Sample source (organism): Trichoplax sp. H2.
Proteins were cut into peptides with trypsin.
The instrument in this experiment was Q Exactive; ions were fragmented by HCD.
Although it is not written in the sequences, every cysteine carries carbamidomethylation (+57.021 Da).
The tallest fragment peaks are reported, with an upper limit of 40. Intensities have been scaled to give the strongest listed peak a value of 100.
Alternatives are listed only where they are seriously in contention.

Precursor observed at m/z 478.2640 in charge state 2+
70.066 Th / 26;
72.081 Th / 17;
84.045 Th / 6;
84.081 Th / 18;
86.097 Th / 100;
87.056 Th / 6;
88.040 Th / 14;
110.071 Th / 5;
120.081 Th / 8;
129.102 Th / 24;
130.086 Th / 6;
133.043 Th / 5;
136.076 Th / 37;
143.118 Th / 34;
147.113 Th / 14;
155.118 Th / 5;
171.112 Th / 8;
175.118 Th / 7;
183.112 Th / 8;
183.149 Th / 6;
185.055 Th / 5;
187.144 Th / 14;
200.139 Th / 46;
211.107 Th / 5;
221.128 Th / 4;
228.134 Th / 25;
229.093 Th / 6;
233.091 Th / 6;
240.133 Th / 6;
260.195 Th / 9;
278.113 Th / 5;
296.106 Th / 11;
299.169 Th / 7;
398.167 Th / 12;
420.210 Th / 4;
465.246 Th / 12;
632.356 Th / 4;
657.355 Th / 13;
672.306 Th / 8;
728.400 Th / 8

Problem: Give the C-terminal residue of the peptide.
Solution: Lysine, written K.

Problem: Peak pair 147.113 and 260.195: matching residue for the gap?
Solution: A gap of 113.082 fits leucine or isoleucine (L/I), residue mass 113.084.

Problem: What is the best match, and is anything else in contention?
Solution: NLAPNADIK, 99%

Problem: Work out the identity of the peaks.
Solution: imm(P) at 70.066 | imm(K-NH3) at 84.081 | imm(L/I) at 86.097 | a1 at 87.056 | imm(D) at 88.040 | y1-H2O at 129.102 | y1-NH3 at 130.086 | y1 at 147.113 | a2 at 200.139 | b2-NH3 at 211.107 | b2 at 228.134 | y2 at 260.195 | b3 at 299.169 | int(PNAD) at 398.167 | y6 at 657.355 | y7 at 728.400

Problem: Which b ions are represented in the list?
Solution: b2 and b3.